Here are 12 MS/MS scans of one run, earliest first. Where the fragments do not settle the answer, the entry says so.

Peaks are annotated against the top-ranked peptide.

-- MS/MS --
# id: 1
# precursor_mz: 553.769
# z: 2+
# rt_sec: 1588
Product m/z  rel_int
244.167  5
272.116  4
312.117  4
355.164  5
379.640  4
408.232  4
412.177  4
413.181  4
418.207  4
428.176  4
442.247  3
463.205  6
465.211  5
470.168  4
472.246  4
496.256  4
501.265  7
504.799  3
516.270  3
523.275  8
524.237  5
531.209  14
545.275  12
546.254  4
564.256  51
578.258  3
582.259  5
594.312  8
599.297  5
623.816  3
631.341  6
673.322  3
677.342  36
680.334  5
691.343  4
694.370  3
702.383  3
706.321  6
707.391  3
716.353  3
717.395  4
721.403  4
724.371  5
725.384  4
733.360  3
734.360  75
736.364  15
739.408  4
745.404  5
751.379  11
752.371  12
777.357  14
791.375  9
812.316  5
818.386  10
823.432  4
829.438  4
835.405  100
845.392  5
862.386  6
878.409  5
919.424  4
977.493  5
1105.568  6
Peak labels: 463.205 = y3, 564.256 = y4, 677.342 = y5, 734.360 = y6, 835.405 = y7, 418.207 = y7^2, 496.256 = y9^2, 818.386 = b8, 546.254 = y4-H2O, 716.353 = y6-H2O, 355.164 = b4-H2O, 412.177 = b5-H2O
Sequence: DGVTGITC[Propionamide]NR [95%]
Modifications: propionamide on C8 | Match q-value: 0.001 | Precursor neutral mass: 1105.523 Da | Residues the ladder does not order: G2-V3, N9-R10

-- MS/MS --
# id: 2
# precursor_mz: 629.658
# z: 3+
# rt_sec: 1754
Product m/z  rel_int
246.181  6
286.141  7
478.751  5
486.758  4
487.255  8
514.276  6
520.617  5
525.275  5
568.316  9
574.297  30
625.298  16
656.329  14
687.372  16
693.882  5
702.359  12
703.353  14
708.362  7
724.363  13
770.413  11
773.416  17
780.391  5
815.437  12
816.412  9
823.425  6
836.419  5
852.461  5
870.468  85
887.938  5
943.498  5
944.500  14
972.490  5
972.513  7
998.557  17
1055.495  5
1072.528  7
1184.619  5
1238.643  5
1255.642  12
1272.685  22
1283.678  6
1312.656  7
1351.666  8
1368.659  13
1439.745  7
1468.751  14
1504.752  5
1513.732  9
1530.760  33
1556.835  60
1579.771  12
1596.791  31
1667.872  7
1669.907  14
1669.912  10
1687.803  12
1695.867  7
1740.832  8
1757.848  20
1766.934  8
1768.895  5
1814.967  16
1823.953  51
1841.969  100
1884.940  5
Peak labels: 574.297 = y5, 702.359 = y6, 943.498 = y8, 1530.760 = y13, 815.437 = b7, 1072.528 = b9, 1312.656 = y11-NH3, 656.329 = y11-H2O^2, 1513.732 = y13-NH3
Sequence: LSRSNEKEQLQGLNDR [90%]
Modifications: none | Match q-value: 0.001 | Precursor neutral mass: 1885.952 Da | Residues the ladder does not order: L1-R3, S4-K7, G12-R16

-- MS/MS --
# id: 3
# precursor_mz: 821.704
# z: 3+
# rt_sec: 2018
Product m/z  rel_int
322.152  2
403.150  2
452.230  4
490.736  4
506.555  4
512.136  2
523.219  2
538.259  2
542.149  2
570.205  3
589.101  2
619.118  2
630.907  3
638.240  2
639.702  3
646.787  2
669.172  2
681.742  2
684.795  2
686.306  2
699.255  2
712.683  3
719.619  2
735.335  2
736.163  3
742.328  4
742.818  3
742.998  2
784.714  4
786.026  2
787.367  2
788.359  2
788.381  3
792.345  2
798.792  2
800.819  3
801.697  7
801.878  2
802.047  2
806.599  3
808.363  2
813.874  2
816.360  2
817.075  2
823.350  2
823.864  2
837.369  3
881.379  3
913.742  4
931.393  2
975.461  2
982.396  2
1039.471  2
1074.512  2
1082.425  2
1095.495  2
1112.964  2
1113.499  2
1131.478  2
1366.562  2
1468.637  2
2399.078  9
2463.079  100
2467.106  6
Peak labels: 452.230 = y3, 490.736 = y7^2, 1095.495 = y8, 735.335 = y11^2, 1039.471 = y16^2, 523.219 = b4, 638.240 = b5, 742.328 = b12^2, 322.152 = b3-CH4SO, 538.259 = b9-H2O^2
Sequence: THM[Oxidation]HDLKDVTC[Propionamide]DVHYENYR [90%]
Modifications: oxidation on M3 and propionamide on C11 | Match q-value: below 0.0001 | Precursor neutral mass: 2462.090 Da | Residues the ladder does not order: T1-M3, L6-D8, V9-C11, V13-E16, N17-R19

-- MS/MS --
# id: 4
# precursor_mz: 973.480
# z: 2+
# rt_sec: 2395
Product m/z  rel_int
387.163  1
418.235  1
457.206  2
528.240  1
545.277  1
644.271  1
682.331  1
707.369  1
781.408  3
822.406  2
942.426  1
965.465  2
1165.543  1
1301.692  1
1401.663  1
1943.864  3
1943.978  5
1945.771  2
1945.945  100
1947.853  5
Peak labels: 1165.543 = y9, 1401.663 = y11, 822.406 = y13^2, 545.277 = b4, 682.331 = b5, 781.408 = b6, 528.240 = b4-NH3, 1945.945 = precursor
Sequence: C[Propionamide]KIEHVEQNTEEFLR [90%]
Modifications: propionamide on C1 | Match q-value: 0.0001 | Precursor neutral mass: 1944.945 Da | Residues the ladder does not order: C1-K2, I3-E4, E7-R15

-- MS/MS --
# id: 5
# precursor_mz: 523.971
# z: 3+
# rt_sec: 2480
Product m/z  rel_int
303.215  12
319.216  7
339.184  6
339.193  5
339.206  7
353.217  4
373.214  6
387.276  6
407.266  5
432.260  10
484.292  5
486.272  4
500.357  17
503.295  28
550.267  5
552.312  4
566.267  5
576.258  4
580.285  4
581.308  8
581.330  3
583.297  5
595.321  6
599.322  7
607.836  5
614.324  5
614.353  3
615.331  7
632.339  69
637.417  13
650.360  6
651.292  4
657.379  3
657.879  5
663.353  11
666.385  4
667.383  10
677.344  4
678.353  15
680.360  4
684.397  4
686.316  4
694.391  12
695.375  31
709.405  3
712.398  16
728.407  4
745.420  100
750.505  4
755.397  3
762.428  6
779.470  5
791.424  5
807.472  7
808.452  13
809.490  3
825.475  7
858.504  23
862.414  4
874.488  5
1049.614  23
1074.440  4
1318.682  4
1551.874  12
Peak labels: 303.215 = y2, 432.260 = y3, 503.295 = y4, 632.339 = y5, 745.420 = y6, 373.214 = y6^2, 858.504 = y7, 607.836 = y10^2, 657.379 = y11^2, 599.322 = b5, 712.398 = b6, 825.475 = b7, 486.272 = y4-NH3, 614.324 = y5-H2O, 728.407 = y6-NH3, 339.206 = b3-NH3, 581.308 = b5-H2O, 694.391 = b6-H2O, 695.375 = b6-NH3, 807.472 = b7-H2O, 808.452 = b7-NH3, 1049.614 = b9-H2O, 657.879 = y11^2+i
Sequence: QKVENLLLEAEKR [99%]
Modifications: none | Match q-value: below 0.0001 | Precursor neutral mass: 1568.891 Da | Residues the ladder does not order: Q1-K2, E4-N5, K12-R13

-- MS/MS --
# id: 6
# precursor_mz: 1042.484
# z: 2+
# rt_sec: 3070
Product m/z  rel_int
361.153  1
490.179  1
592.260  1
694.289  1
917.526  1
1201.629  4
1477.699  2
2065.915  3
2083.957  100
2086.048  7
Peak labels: 917.526 = y7, 1477.699 = y12, 694.289 = b6, 490.179 = b4-H2O, 2083.957 = precursor
Sequence: C[Propionamide]MTTVSWDGDKLQC[Propionamide]VQK [60%]
Precursor neutral mass: 2082.953 Da

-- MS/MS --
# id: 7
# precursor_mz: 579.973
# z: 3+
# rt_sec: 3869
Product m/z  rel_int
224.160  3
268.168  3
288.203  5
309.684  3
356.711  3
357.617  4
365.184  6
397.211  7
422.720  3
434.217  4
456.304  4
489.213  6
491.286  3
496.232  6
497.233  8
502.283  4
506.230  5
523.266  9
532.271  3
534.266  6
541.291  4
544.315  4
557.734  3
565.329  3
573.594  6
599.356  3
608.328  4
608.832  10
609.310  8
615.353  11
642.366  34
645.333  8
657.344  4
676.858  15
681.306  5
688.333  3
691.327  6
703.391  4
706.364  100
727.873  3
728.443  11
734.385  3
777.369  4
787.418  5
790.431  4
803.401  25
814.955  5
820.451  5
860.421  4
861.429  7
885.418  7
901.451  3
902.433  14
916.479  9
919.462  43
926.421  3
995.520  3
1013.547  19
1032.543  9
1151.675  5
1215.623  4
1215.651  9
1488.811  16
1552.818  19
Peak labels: 365.184 = y3, 496.232 = y4, 609.310 = y5, 706.364 = y6, 1215.651 = y11, 608.328 = y11^2, 676.858 = y12^2, 1552.818 = y14, 523.266 = b5, 790.431 = b8, 919.462 = b9, 1032.543 = b10, 642.366 = y6-CH4SO, 506.230 = b5-NH3, 901.451 = b9-H2O, 902.433 = b9-NH3, 268.168 = internal-PGL, 397.211 = internal-PGLE
Sequence: NATVHPGLELPLMM[Oxidation]AK [95%]; alternatively NATVHPGLELPLM[Oxidation]MAK [5%]
Same sequence; the site is what is uncertain.
Modifications: oxidation on M14 | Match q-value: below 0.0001 | Precursor neutral mass: 1736.897 Da | Residues the ladder does not order: N1-A2, T3-V4, P6-L8, M14-K16

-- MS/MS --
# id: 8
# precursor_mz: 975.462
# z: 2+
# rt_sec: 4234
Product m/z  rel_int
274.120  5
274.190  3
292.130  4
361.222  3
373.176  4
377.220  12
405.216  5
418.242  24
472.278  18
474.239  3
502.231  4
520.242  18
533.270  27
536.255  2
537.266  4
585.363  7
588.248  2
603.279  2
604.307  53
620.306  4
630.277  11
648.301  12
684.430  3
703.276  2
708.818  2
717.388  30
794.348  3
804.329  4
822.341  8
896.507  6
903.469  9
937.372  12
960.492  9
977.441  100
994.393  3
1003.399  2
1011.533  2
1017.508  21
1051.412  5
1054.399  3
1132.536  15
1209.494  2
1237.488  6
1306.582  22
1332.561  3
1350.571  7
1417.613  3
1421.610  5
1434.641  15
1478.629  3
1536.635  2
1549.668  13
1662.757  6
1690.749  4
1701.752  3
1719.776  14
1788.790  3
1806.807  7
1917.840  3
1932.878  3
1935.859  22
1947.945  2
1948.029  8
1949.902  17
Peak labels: 472.278 = y4, 585.363 = y5, 684.430 = y6, 896.507 = y8, 1011.533 = y9, 536.255 = b4, 1054.399 = b8, 1478.629 = b12, 361.222 = a3, 1949.902 = precursor
Sequence: FLQM[Oxidation]C[Propionamide]NDDPDVLPDLK [90%]
Modifications: oxidation on M4 and propionamide on C5 | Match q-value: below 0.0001 | Precursor neutral mass: 1948.909 Da | Residues the ladder does not order: F1-M4, C5-D7, P9-D10, P13-K16

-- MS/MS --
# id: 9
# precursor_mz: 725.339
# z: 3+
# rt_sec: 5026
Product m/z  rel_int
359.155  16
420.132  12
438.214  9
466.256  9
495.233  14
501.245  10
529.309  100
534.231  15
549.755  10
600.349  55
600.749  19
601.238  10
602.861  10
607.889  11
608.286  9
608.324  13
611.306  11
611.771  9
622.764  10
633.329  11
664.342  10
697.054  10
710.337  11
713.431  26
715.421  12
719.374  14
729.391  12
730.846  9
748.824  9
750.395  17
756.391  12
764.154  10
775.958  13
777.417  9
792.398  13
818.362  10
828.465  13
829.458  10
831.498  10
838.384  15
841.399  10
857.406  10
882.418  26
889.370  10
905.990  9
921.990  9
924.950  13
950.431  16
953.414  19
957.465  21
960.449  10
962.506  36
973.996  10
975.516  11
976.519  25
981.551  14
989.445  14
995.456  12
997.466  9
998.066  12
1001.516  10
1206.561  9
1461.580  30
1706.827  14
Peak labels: 529.309 = y5, 600.349 = y6, 713.431 = y7, 828.465 = y8, 975.516 = y9, 611.306 = y11^2, 664.342 = b6, 838.384 = b7, 953.414 = b8, 1461.580 = b12
Sequence: EHINLGC[Propionamide]DMDFDIAGPSIR [90%]
Modifications: propionamide on C7 | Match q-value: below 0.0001 | Precursor neutral mass: 2172.995 Da | Residues the ladder does not order: E1-G6, M9-D10, G15-R19

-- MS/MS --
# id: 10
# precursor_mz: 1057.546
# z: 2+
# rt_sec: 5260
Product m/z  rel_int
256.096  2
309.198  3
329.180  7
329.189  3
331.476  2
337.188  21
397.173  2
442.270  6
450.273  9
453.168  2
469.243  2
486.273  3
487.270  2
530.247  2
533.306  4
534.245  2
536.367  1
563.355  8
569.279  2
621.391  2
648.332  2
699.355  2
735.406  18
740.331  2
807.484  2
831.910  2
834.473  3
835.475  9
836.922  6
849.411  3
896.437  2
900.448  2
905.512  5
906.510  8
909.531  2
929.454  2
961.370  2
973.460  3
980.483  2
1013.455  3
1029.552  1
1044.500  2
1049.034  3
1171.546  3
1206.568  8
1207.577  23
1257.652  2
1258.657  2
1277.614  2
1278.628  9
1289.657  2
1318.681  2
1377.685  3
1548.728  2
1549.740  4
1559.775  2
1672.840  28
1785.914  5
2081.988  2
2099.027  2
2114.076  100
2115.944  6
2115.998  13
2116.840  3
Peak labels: 849.411 = y7, 1377.685 = y11, 1672.840 = y14, 836.922 = y14^2, 1785.914 = y15, 329.180 = b4, 442.270 = b5, 1049.034 = precursor-NH3^2
Sequence: ASAVLPPTC[Propionamide]IQLLDSSNWK [60%]
Precursor neutral mass: 2113.077 Da

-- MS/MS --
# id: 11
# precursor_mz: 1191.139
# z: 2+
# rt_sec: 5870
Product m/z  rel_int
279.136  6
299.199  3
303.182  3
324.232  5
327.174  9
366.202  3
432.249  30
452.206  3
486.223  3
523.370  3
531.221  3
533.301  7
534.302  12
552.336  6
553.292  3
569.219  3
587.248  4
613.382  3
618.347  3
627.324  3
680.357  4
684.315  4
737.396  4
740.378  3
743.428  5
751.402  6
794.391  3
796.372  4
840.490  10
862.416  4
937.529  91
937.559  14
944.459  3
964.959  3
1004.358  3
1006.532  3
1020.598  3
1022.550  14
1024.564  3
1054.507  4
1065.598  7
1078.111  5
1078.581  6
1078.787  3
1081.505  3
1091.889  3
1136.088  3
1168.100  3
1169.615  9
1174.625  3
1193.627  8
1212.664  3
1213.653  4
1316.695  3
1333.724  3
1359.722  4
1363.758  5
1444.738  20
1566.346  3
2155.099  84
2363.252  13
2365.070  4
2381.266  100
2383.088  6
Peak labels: 432.249 = y4, 533.301 = y5, 743.428 = y7, 840.490 = y8, 937.529 = y9, 1065.598 = y10, 1212.664 = y11, 1359.722 = y12, 680.357 = y12^2, 2155.099 = y20, 324.232 = b3, 552.336 = b5, 1022.550 = b10, 1169.615 = b11, 1316.695 = b12, 1444.738 = b13, 2381.266 = precursor
Sequence: LLPIDGANDLFFQPPPLTPTSK [99%]
Modifications: none | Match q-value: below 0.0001 | Precursor neutral mass: 2380.263 Da | Residues the ladder does not order: I4-D5, G6-L10, P16-L17, P19-K22

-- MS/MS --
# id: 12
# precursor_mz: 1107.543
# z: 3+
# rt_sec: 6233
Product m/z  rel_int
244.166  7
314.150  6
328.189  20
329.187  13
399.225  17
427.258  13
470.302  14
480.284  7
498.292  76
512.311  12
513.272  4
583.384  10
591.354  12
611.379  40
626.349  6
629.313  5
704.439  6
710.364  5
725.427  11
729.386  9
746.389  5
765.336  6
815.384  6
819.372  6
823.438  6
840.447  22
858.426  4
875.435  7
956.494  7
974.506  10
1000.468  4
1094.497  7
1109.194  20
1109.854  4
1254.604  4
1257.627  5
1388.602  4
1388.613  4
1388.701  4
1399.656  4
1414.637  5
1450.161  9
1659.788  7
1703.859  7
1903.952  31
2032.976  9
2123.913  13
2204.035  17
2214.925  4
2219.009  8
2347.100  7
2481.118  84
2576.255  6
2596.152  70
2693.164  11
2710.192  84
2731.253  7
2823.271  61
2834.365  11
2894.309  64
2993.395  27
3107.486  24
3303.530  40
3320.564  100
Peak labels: 244.166 = y2, 591.354 = y5, 704.439 = y6, 1659.788 = y14, 1903.952 = y16, 2032.976 = y17, 2219.009 = y18, 2347.100 = y19, 746.389 = b7, 875.435 = b8, 974.506 = b9, 629.313 = b6-H2O, 956.494 = b9-H2O, 1399.656 = b12-H2O
Sequence: TITETTVEVQWEPFSFSFDGWEISFIPK [90%]
Modifications: none | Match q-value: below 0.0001 | Precursor neutral mass: 3319.607 Da | Residues the ladder does not order: T1-V7, P13-F14, S15-E22, S24-I26, P27-K28

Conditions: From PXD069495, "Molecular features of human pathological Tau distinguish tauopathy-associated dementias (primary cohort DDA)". Sample organism: Homo sapiens. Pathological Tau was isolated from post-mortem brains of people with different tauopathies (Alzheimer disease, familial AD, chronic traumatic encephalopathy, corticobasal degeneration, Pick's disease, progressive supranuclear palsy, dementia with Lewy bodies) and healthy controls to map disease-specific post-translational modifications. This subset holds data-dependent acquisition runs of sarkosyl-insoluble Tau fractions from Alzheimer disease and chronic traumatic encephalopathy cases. The sample: material: cerebral cortex; clinical group: Alzheimer disease; extract: sarkosyl-insoluble fraction. Proteins were digested with trypsin. What were the spectra measured on? timsTOF Pro.